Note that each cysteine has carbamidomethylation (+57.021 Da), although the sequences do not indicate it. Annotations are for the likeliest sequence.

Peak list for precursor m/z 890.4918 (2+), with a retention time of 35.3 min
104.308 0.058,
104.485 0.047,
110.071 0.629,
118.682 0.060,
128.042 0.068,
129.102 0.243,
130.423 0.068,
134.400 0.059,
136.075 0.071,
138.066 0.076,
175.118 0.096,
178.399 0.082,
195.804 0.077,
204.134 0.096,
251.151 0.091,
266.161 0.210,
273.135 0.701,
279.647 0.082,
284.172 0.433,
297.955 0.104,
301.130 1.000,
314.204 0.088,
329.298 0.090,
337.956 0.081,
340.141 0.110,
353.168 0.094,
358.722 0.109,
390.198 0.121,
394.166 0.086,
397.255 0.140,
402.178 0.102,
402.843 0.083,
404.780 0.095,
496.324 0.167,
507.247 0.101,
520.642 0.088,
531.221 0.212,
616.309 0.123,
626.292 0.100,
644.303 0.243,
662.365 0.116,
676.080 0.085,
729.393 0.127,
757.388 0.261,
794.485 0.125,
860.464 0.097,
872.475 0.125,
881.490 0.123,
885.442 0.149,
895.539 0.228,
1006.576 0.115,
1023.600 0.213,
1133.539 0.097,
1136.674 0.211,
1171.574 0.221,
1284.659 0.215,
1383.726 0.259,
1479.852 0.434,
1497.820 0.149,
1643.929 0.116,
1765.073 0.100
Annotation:
y2+ +HK: 284.172
y3+ +I: 397.255
y4+ +V: 496.324
y8+: 794.485
y9+ +T: 895.539
y10+ +Q: 1023.600
y11+ +I: 1136.674
y14+ +TEL: 1479.852
b2+ +HY: 301.130
b3+ +T: 402.178
b4+ +E: 531.221
b5+ +L: 644.303
b6+ +I: 757.388
b7+ +Q: 885.442
b11+: 1171.574
b12+ +L: 1284.659
b13+ +V: 1383.726
y1-H2O+: 129.102
y2-H2O+: 266.161
y10-NH3+: 1006.576
b5-H2O+: 626.292
a2+: 273.135
a5+: 616.309
a6+: 729.393
precursor-H2O++: 881.490
int IH: 251.151
int YTEL: 507.247
imm. H: 110.071
imm. Y: 136.075
Candidates, best first:
#1 HYTELIQTGGALVIHK (confident)
Mods: none
Elemental formula: C81H130N22O23
Calculated monoisotopic mass: 1778.9679 Da
Observed mass: 1778.969 Da
Residues whose order the peaks leave open: H1-Y2, G9-A11, H15-K16

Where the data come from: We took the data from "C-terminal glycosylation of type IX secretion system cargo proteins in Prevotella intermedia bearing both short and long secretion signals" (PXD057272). The origin of the sample is Prevotella intermedia ATCC 25611 = DSM 20706. Recorded for this sample: strain: ATCC 25611; medium: brain-heart infusion and tryptic soy broth with hemin, vitamin K and cysteine; time: 24 h growth. The digesting enzyme was trypsin. Recorded on Orbitrap Fusion Lumos.